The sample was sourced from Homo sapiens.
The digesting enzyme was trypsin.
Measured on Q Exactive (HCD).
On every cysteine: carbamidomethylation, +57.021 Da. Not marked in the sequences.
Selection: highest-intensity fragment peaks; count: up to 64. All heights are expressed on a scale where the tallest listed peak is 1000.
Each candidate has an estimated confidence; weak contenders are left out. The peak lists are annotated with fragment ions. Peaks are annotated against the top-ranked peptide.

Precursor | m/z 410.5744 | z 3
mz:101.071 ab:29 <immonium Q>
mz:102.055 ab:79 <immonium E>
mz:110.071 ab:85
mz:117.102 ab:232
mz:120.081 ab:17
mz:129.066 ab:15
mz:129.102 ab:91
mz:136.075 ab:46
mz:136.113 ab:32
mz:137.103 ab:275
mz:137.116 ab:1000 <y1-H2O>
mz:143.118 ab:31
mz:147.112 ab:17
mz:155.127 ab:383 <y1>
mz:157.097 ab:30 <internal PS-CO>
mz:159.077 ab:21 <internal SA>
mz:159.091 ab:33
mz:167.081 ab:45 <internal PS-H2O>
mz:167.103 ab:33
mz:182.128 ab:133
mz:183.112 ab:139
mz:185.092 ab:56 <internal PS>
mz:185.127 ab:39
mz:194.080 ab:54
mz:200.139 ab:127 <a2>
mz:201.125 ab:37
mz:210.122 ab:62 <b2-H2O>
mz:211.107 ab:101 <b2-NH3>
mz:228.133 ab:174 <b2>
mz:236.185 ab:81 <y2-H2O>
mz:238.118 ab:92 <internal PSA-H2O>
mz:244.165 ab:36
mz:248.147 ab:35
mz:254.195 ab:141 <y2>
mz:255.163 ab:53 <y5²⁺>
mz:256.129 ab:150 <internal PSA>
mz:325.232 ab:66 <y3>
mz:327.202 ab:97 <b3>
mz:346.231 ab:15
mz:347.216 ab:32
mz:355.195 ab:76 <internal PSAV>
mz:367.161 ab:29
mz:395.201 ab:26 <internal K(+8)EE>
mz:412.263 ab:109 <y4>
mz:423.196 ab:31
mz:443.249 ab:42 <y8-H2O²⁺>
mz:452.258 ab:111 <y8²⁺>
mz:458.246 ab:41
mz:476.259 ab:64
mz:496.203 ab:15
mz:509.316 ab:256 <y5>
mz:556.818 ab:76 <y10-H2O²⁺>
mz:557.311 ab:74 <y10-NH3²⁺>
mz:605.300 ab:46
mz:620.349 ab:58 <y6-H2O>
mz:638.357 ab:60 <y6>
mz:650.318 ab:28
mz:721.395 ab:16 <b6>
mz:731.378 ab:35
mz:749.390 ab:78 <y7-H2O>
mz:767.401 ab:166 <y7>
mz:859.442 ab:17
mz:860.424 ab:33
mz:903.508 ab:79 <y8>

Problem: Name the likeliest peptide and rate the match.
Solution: VQVK(+8)EEPSAVK(+8)
How sure: almost certain, 99%
Also possible: none close

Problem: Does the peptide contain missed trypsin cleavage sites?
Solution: Missed cleavages: none.